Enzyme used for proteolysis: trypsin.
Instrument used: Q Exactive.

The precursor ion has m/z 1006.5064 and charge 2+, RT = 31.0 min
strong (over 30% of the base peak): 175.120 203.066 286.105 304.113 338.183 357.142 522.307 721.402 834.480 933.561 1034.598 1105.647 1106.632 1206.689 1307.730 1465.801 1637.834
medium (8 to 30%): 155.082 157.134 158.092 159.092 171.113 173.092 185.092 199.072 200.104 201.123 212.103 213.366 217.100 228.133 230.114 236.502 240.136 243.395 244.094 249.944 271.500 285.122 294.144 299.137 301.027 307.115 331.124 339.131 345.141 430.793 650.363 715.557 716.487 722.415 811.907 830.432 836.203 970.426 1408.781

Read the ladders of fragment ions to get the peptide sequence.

Given a precursor m/z of 1006.5064 and a charge of 2+, the neutral mass equals 2010.998 Da.

Starting from water plus a proton (19.018), the y series reads from the C-terminus:
y1 175.120: +156.102 = R
y2 338.183: +163.063 = Y
y4 522.307: +184.124 = perhaps A + L/I (order unknown)
y5 650.363: +128.056 = Q
y6 721.402: +71.039 = A
y7 834.480: +113.078 = L/I
y8 933.561: +99.081 = V
y9 1034.598: +101.037 = T
y10 1105.647: +71.049 = A
y11 1206.689: +101.042 = T
y12 1307.730: +101.041 = T
y13 1408.781: +101.051 = T
y14 1465.801: +57.020 = G
y16 1637.834: +172.033 = perhaps D + G (order unknown)
Step from the final y ion to the whole peptide (MH+): 374.17 = a stretch that the mass alone does not identify

From the N-terminus, the b series, with one proton (1.007) as its origin:
b2 203.066: +202.059 = perhaps A + M, or C + V, or D + S (order unknown)
b3 304.113: +101.047 = T

The complement of y 1637.834 lies 71.07 from b 304.113: A

So far the sequence reads [gap 202.059]TA[gap 172.033]GTTTATVLAQ[gap 184.124]YR, with masses in place of the unread parts. Each L may be isoleucine.

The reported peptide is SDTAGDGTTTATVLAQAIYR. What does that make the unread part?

202.059 = SD (calculated 202.059)
172.033 = GD (calculated 172.048)
184.124 = AI (calculated 184.121)
Calculated mass 2010.986 Da; observed 2010.998 Da.

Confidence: confident
Peak labels: int(TA-H2O) at 155.082; y1-NH3 at 158.092; int(TA) at 173.092; y1 at 175.120; int(AQ) at 200.104; int(TV) at 201.123; b2 at 203.066; int(TAG-H2O) at 212.103; int(TAG) at 230.114; int(AGD) at 244.094; b3-H2O at 286.105; b3 at 304.113; int(GDGT) at 331.124; y2 at 338.183; int(DTAG) at 345.141; b4-H2O at 357.142; y4 at 522.307; y5 at 650.363; y6 at 721.402; y7 at 834.480; y8 at 933.561; y9 at 1034.598; y10 at 1105.647; y11 at 1206.689; y12 at 1307.730; y13 at 1408.781; y14 at 1465.801; y16 at 1637.834